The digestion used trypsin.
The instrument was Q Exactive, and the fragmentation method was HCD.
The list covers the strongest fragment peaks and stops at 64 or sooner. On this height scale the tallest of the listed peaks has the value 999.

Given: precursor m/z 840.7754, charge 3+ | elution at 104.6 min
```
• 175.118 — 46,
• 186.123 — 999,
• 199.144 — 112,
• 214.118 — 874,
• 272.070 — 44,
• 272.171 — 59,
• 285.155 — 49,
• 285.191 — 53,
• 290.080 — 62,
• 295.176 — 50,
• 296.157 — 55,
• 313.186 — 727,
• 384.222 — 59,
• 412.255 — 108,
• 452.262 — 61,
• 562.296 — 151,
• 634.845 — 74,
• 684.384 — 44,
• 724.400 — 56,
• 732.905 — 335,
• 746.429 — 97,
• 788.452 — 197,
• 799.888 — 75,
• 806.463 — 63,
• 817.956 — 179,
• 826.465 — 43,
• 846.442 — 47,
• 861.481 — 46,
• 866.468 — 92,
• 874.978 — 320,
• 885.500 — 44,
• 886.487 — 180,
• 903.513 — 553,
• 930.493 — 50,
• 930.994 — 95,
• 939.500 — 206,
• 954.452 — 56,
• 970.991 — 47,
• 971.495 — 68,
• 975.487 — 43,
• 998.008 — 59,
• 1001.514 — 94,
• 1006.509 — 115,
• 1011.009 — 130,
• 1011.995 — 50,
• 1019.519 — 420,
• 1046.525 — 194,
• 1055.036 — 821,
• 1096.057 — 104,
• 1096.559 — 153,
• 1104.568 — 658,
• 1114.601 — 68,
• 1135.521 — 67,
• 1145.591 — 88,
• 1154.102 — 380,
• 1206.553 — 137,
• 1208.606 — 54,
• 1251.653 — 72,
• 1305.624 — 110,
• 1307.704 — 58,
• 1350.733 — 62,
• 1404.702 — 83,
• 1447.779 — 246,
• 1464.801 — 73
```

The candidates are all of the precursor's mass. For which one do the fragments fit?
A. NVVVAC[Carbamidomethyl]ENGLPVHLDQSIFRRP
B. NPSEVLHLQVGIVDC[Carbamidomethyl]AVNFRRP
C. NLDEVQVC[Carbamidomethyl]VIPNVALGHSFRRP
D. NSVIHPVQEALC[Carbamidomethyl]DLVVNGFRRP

Answer: A
Series b and y, matched ions: 17 for A, 3 for B, 2 for C and 1 for D.

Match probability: 99%
What each peak is: 272.171 [y2+], 903.513 [y7+], 452.262 [y7++], 634.845 [y10++], 684.384 [y11++], 1464.801 [y12+], 732.905 [y12++], 817.956 [y14++], 874.978 [y15++], 939.500 [y16++], 1019.519 [y17++], 1055.036 [y18++], 1104.568 [y19++], 1154.102 [y20++], 214.118 [b2+], 313.186 [b3+], 412.255 [b4+], 885.500 [y7-H2O+], 886.487 [y7-NH3+], 1001.514 [y8-NH3+], 1114.601 [y9-NH3+], 1251.653 [y10-NH3+], 1350.733 [y11-NH3+], 1447.779 [y12-NH3+], 866.468 [y15-NH3++], 930.493 [y16-H2O++], 930.994 [y16-NH3++], 1011.009 [y17-NH3++], 1046.525 [y18-NH3++], 1096.057 [y19-NH3++], 1145.591 [y20-NH3++], 295.176 [b3-H2O+], 296.157 [b3-NH3+], 186.123 [a2+], 285.191 [a3+], 199.144 [int(VV)], 272.070 [int(C[Carbamidomethyl]E-H2O)], 285.155 [int(NGL)], 290.080 [int(C[Carbamidomethyl]E)], 562.296 [int(PVHLD)], 1096.559 [y19-NH3++ iso1]